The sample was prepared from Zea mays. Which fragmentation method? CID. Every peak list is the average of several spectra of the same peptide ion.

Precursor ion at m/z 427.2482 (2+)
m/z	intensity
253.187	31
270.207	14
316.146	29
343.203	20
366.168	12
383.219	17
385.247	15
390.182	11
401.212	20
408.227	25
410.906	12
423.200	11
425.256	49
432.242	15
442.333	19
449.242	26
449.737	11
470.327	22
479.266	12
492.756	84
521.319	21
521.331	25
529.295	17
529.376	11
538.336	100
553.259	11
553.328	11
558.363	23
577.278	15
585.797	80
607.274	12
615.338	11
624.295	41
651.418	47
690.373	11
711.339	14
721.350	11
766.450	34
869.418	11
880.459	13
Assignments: 425.256 y3+ | 538.336 y4+ | 651.418 y5+ | 766.450 y6+ | 316.146 b3+ | 408.227 y3-NH3+ | 521.319 y4-NH3+
Leading candidate: SDLIHLR (99%)
Mods: none
Molecular formula: C37H64N12O11
Theoretical neutral mass: 852.4818 Da
Explained intensity: 31%
Cleavages seen: 4 of 6
Residues the ladder does not order: H5-R7